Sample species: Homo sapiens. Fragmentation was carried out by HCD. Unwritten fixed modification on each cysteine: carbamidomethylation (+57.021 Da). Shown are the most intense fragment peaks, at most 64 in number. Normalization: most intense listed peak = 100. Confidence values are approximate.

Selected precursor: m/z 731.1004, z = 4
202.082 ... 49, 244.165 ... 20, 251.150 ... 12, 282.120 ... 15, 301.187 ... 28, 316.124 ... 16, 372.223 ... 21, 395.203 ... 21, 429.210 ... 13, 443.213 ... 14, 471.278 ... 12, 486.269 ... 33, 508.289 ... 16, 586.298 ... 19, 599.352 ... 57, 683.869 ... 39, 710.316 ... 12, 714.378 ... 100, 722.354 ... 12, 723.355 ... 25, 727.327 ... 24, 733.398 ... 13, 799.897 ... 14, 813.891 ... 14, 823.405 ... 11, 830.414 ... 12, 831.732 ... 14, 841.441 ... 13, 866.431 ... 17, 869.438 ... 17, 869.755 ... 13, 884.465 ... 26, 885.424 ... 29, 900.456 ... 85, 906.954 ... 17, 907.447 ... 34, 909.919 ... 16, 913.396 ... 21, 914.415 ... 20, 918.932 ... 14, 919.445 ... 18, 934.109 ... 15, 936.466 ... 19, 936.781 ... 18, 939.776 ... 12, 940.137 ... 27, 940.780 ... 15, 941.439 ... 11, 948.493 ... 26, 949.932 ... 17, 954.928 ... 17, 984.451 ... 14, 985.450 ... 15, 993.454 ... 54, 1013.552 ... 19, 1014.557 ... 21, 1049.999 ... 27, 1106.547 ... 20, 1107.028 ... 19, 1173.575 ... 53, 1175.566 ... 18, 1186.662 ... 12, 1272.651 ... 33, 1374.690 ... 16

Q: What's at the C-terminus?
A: Residue: lysine (K).

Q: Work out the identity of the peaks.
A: {"b2+": 202.082, "y2+": 244.165, "internal HL": 251.150, "internal SGH": 282.120, "y3+": 301.187, "b3+": 316.124, "y4+": 372.223, "internal LSGH": 395.203, "b4+": 429.210, "y5+": 486.269, "y6+": 599.352, "b7+": 710.316, "y7+": 714.378, "b8+": 823.405, "y23+++": 831.732, "y24+++": 869.438, "y8+": 900.456, "y25+++": 907.447, "y16++": 914.415, "y26+++": 936.466, "y17-NH3++": 941.439, "y17++": 949.932, "b18++": 954.928, "y18-H2O++": 984.451, "y18++": 993.454, "y9+": 1013.552, "y9+ isotope": 1014.557, "y19++": 1049.999, "y20++": 1106.547, "y10+": 1173.575, "y11+": 1272.651}

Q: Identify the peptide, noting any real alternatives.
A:
- NSNLSGHLLSASDDHTVCLWDINAGPK (very high)

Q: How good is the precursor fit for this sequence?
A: The mass error is -1.7 ppm, as the calculated m/z is 731.1016.